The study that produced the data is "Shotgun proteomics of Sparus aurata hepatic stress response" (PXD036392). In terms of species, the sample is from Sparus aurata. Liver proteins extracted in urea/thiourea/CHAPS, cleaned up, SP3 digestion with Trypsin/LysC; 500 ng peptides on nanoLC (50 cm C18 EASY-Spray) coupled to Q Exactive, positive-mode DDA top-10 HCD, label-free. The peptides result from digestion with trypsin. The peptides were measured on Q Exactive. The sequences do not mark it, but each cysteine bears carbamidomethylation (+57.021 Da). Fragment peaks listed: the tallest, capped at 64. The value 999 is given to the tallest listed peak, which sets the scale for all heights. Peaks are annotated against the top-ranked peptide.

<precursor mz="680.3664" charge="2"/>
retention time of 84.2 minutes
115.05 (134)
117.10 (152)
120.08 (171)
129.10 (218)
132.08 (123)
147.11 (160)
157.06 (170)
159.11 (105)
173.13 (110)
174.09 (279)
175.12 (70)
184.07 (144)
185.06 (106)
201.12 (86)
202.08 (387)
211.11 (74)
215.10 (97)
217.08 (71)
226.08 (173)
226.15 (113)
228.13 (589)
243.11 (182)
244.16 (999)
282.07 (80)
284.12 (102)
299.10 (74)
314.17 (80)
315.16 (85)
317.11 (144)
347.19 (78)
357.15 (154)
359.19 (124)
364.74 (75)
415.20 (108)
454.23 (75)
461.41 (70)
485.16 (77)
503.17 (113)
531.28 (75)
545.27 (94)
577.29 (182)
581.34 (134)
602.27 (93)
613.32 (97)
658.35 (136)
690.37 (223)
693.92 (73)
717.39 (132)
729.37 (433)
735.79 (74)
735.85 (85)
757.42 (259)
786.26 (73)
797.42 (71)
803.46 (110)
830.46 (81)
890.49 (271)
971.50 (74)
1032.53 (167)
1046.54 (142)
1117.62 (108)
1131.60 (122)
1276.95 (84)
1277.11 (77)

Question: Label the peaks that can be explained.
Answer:
- y1 +R, 175.12
- y5, 577.29
- y6 +L, 690.37
- y7 +I, 803.46
- y8 +S, 890.49
- y10 +NL, 1117.62
- b2 +NQ, 243.11
- b3 +N, 357.15
- b2-NH3, 226.08

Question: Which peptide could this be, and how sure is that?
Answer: NQNLSILSEVSR 99%
Probably co-isolated: NSDADVVIWDPK, 2+, precursor 679.83. Ions: y1 147.11, b2 202.08, y2 244.16, b3 317.11, y3 359.19, b5 503.17, y4 545.27, y5 658.35, y6 757.42